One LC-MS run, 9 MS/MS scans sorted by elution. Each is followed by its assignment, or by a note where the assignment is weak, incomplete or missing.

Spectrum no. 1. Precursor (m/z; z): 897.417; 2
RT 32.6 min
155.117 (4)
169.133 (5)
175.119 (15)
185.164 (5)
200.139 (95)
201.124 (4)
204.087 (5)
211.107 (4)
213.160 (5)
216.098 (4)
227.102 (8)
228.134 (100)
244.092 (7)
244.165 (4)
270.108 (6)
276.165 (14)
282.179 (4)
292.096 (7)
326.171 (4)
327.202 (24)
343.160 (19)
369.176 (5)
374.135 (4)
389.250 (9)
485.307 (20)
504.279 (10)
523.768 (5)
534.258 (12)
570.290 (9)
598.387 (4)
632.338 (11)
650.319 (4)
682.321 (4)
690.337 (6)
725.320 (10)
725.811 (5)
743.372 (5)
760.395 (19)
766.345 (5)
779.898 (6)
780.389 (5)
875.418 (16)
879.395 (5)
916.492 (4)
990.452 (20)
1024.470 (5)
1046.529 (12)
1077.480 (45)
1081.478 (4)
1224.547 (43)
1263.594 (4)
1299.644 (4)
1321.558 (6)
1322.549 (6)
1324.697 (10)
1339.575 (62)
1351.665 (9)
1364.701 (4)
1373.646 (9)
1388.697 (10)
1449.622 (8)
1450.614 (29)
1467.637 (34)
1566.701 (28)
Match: [Carbamidomethyl]-GLVQDFSDDQQDITR
Confidence: favoured
Peak identities: 175.119 -> y1, 276.165 -> y2, 389.250 -> y3, 504.279 -> y4, 632.338 -> y5, 760.395 -> y6, 875.418 -> y7, 990.452 -> y8, 1077.480 -> y9, 1224.547 -> y10, 1339.575 -> y11, 1467.637 -> y12, 1566.701 -> y13, 228.134 -> b2, 327.202 -> b3, 570.290 -> b5, 743.372 -> y6-NH3, 1321.558 -> y11-H2O, 1322.549 -> y11-NH3, 1449.622 -> y12-H2O, 1450.614 -> y12-NH3, 725.320 -> y12-H2O²⁺, 725.811 -> y12-NH3²⁺, 200.139 -> a2, 185.164 -> int. LV-CO, 213.160 -> int. LV, 216.098 -> int. QD-CO, 244.092 -> int. QD, 343.160 -> int. VQD

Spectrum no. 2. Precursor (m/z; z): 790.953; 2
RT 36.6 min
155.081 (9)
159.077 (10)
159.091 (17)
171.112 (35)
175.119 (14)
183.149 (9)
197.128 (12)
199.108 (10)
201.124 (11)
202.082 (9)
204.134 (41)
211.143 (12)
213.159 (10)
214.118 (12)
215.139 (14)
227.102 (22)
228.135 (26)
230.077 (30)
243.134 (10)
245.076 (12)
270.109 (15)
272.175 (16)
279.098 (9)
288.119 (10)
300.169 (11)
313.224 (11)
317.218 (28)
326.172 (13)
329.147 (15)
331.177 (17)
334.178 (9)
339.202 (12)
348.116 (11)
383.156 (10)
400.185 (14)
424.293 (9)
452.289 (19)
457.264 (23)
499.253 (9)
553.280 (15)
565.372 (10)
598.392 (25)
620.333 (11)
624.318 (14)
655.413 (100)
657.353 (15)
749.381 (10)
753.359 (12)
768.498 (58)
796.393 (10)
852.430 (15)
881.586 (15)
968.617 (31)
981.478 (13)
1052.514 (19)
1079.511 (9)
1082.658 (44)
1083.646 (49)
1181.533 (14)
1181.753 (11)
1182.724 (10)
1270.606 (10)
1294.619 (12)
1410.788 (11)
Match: AVN[Deamidated]NVNSIIGPALIGK
Confidence: uncertain
Lower-ranked matches: AVNN[Deamidated]VNSIIGPALIGK - uncertain
Peak identities for the first candidate: 204.134 -> y2, 317.218 -> y3, 598.392 -> y6, 655.413 -> y7, 768.498 -> y8, 881.586 -> y9, 968.617 -> y10, 1082.658 -> y11, 1410.788 -> y14, 171.112 -> b2, 400.185 -> b4, 499.253 -> b5, 383.156 -> b4-NH3, 796.393 -> b8-NH3, 329.147 -> int. VN[Deamidated]N, 339.202 -> int. IGPA, 452.289 -> int. PALIG

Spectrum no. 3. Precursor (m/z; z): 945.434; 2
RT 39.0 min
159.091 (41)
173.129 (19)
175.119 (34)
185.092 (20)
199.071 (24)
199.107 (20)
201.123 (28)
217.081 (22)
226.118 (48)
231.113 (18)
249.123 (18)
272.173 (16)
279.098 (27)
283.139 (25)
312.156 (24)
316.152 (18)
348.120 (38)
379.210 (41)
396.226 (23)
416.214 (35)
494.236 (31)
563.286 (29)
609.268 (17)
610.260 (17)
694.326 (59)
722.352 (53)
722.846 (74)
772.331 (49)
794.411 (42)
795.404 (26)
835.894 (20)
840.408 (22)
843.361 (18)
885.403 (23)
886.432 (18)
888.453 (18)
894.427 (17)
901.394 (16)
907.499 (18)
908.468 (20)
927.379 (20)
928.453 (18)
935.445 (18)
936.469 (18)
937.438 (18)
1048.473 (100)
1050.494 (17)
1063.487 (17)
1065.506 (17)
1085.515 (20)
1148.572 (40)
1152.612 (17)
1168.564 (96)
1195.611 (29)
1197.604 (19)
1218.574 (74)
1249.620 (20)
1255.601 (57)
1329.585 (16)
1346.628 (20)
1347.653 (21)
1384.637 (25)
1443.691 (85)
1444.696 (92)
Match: ESLDPQGLYLYDDGFR selected as M+2
Confidence: probable
Lower-ranked matches: ESLDPQ[Deamidated]GLYLYDDGFR selected as M+1 - outside chance
Explained intensity: 41% | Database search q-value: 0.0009
Peak identities for the first candidate: 175.119 -> y1, 379.210 -> y3, 494.236 -> y4, 609.268 -> y5, 772.331 -> y6, 885.403 -> y7, 1048.473 -> y8, 1218.574 -> y10, 1346.628 -> y11, 1443.691 -> y12, 722.352 -> y12²⁺, 217.081 -> b2, 840.408 -> b8, 1329.585 -> y11-NH3, 199.071 -> b2-H2O, 312.156 -> b3-H2O, 935.445 -> precursor-H2O²⁺, 283.139 -> int. PQG, 316.152 -> int. SLD, 396.226 -> int. PQGL, 1444.696 -> y12 isotope

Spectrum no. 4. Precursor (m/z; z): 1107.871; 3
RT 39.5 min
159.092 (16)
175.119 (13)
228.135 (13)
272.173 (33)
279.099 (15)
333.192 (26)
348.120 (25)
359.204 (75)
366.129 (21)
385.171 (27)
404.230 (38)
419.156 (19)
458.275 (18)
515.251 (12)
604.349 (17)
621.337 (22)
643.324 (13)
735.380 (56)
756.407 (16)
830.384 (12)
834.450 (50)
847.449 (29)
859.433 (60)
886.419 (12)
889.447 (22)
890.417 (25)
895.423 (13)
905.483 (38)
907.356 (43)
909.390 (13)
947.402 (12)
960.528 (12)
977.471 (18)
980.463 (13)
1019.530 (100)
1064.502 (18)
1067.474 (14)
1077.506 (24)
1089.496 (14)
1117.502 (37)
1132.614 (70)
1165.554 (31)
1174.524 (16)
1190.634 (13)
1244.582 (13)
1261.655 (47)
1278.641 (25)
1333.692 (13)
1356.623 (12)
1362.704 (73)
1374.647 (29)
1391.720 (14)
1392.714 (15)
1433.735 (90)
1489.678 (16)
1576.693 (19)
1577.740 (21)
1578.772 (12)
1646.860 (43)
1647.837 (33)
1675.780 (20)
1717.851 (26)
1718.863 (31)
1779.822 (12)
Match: SAEYM[Oxidation]THAPLGSLN[Deamidated]SVGGVATEINAVNYVSPR
Confidence: probable
Explained intensity: 56% | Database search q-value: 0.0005
Peak identities: 175.119 -> y1, 272.173 -> y2, 359.204 -> y3, 458.275 -> y4, 621.337 -> y5, 735.380 -> y6, 834.450 -> y7, 905.483 -> y8, 1019.530 -> y9, 1132.614 -> y10, 1261.655 -> y11, 1362.704 -> y12, 1433.735 -> y13, 1646.860 -> y16, 907.356 -> b8, 1117.502 -> b10, 1174.524 -> b11, 1374.647 -> b13, 1489.678 -> b14, 1576.693 -> b15, 1675.780 -> b16, 895.423 -> b18²⁺, 980.463 -> b20²⁺, 1244.582 -> b25²⁺, 1356.623 -> b13-H2O, 228.135 -> int. IN

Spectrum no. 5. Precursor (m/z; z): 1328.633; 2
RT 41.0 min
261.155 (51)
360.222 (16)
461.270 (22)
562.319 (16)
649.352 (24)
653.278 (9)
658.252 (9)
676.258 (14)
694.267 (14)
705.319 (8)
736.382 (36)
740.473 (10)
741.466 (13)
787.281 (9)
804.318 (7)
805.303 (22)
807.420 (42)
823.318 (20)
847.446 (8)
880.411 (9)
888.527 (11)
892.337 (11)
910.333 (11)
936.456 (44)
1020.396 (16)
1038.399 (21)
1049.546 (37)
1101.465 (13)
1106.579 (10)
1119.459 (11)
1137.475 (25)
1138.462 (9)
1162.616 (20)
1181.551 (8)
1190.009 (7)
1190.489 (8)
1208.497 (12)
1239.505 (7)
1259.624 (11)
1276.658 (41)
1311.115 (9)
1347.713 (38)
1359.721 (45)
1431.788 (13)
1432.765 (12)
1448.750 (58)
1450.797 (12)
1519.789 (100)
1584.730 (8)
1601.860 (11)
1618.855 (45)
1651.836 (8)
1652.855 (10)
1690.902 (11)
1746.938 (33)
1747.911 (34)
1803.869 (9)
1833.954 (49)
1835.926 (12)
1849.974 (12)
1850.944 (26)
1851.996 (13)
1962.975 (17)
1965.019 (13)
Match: TDSEGGFESGAVAAANLLEASNTTVGGK selected as M+3
Confidence: uncertain
Lower-ranked matches: TDSEGGFESGAVAAAN[Deamidated]LLEASNTTVGGK selected as M+2 - outside chance; TDSEGGFESGAVAAANLLEASN[Deamidated]TTVGGK selected as M+2 - outside chance
Peak identities for the first candidate: 261.155 -> y3, 360.222 -> y4, 461.270 -> y5, 562.319 -> y6, 694.267 -> b7, 823.318 -> b8, 910.333 -> b9, 1038.399 -> b11, 1137.475 -> b12, 1208.497 -> b13, 676.258 -> b7-H2O, 805.303 -> b8-H2O, 892.337 -> b9-H2O, 1020.396 -> b11-H2O, 1119.459 -> b12-H2O, 1190.489 -> b13-H2O

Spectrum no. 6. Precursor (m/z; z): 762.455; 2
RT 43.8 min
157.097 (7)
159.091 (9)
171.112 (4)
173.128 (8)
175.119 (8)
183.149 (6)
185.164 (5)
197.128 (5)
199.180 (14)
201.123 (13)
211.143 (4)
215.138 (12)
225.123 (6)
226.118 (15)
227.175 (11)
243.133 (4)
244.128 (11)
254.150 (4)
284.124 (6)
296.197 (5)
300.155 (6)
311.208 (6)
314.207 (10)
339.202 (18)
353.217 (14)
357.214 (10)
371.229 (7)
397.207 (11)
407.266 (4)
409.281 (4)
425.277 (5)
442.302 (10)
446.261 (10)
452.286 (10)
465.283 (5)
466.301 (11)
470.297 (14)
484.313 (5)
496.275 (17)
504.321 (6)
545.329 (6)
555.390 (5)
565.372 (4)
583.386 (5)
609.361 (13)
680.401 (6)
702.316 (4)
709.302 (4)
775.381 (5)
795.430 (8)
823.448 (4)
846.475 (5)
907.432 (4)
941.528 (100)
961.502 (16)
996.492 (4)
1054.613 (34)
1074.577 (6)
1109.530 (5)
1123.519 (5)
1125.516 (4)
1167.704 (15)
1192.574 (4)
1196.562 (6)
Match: no peptide assigned

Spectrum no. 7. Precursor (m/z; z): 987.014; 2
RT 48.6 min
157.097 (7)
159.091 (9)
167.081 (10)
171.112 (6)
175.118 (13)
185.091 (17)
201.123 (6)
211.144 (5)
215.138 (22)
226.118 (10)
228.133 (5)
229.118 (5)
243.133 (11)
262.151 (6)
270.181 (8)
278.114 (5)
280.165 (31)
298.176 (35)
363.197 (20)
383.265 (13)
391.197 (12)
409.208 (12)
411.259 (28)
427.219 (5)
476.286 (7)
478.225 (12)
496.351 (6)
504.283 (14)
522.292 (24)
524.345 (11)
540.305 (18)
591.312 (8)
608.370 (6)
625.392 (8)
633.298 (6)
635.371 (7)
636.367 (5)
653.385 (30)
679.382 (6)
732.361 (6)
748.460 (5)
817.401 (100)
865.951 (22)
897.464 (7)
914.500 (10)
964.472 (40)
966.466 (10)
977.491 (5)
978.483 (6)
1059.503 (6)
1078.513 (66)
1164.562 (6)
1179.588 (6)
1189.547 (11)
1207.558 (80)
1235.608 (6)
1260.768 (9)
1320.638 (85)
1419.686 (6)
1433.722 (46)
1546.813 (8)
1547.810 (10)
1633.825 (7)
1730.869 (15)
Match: ELP[Oxidation]ALLLENFPELDTSR
Confidence: favoured
Peak identities: 175.118 -> y1, 262.151 -> y2, 363.197 -> y3, 478.225 -> y4, 591.312 -> y5, 817.401 -> y7, 964.472 -> y8, 1078.513 -> y9, 1207.558 -> y10, 1320.638 -> y11, 1433.722 -> y12, 1546.813 -> y13, 865.951 -> y15²⁺, 243.133 -> b2, 427.219 -> b4, 540.305 -> b5, 653.385 -> b6, 1189.547 -> y10-H2O, 409.208 -> b4-H2O, 522.292 -> b5-H2O, 635.371 -> b6-H2O, 748.460 -> b7-H2O, 215.138 -> a2, 625.392 -> a6, 157.097 -> int. P[Oxidation]A-CO, 185.091 -> int. P[Oxidation]A, 201.123 -> int. LD-CO, 229.118 -> int. LD, 298.176 -> int. LP[Oxidation]A, 411.259 -> int. LP[Oxidation]AL, 524.345 -> int. P[Oxidation]ALLL, 1547.810 -> y13 isotope

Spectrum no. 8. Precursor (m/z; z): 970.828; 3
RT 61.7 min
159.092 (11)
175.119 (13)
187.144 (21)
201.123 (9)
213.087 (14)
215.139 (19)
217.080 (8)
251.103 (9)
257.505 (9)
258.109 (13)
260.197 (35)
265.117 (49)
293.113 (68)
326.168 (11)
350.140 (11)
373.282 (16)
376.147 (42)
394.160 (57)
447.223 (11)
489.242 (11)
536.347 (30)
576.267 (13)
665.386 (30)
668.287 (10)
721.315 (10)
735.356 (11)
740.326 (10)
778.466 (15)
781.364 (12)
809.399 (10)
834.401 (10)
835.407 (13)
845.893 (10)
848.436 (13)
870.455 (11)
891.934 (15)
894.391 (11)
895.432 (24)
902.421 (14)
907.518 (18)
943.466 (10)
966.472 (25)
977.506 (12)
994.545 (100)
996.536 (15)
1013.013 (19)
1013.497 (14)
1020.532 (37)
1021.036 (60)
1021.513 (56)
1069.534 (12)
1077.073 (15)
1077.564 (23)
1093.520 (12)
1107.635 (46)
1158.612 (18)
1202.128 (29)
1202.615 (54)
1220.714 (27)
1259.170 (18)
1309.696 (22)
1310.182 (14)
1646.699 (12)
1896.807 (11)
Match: YETLSYLPDLSEEQLLSEIEYLLK + a sodium ion in place of a proton (+21.982 Da) (site open)
Confidence: probable
Peak identities: 260.197 -> y2, 373.282 -> y3, 187.144 -> y3²⁺, 536.347 -> y4, 665.386 -> y5, 778.466 -> y6, 907.518 -> y7, 994.545 -> y8, 1107.635 -> y9, 1220.714 -> y10, 1077.564 -> y18²⁺, 1202.615 -> y20²⁺, 293.113 -> b2, 394.160 -> b3, 376.147 -> b3-H2O, 576.267 -> b5-H2O, 265.117 -> a2, 201.123 -> int. LS, 215.139 -> int. TL, 217.080 -> int. SE, 251.103 -> int. SY, 258.109 -> int. EQ

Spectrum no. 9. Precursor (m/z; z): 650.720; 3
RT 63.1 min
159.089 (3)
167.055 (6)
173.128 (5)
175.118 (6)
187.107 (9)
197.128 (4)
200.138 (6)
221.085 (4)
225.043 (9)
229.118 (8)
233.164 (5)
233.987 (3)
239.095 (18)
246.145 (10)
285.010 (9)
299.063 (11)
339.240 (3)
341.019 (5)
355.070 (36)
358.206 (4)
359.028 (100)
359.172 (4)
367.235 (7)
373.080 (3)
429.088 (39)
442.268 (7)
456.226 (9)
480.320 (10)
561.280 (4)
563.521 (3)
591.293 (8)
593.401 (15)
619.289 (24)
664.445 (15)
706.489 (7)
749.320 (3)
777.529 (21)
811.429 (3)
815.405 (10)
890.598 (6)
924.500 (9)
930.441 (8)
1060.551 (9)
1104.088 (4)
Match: IPLGVILAIPPFNYPVNL
Confidence: probable
Explained intensity: 18% | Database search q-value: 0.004
Peak identities: 246.145 -> y2, 442.268 -> y4, 1060.551 -> y9, 480.320 -> b5, 593.401 -> b6, 706.489 -> b7, 777.529 -> b8, 229.118 -> y2-NH3

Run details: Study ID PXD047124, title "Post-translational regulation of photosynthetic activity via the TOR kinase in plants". Species: Nicotiana benthamiana. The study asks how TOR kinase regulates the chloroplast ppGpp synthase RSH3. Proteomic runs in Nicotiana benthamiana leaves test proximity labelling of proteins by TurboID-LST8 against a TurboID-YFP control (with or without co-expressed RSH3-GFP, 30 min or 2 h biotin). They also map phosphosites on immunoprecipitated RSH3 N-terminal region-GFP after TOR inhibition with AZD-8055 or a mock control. Recorded for this sample: material: leaf; treatment: biotin labelling; time: 30 min; extract: streptavidin enrichment of biotinylated proteins. Digestion: trypsin. Note that the data were acquired on Q Exactive with HCD fragmentation.